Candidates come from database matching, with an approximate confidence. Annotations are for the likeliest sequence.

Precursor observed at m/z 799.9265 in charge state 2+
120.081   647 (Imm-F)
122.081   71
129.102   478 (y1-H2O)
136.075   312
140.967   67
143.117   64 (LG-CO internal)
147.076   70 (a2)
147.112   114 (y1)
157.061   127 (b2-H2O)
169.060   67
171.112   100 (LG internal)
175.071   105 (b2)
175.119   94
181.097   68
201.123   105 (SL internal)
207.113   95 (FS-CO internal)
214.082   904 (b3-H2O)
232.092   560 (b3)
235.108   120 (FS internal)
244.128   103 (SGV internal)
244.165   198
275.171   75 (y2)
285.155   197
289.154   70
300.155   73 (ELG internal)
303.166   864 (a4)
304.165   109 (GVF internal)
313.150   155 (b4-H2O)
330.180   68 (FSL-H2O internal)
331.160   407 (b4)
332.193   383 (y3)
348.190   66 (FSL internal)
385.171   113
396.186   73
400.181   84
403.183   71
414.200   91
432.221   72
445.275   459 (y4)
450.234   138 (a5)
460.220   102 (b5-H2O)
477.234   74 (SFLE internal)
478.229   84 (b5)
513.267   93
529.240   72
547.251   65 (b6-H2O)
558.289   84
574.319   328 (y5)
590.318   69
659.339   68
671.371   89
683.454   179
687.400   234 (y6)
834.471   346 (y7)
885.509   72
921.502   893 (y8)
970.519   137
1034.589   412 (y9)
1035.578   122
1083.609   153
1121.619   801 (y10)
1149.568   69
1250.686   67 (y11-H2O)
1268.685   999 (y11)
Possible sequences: {"SSGVFSLSFLELGQK": "99%"}
PTMs: none | Elemental formula: C73H115N17O23 | Monoisotopic mass: 1597.8352 Da | Backbone bonds with an ion: 13 of 14

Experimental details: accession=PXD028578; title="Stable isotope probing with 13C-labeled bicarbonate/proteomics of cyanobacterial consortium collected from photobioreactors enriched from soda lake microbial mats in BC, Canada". Sample organism: Phormidium sp. OSCR. Sample conditions: material: cell pellet; treatment: 13C-bicarbonate (2% 13C); setting: stirred photobioreactor, 16:8 h light:dark. Enzyme used for proteolysis: trypsin. Mass spectrometer Q Exactive, fragmentation HCD.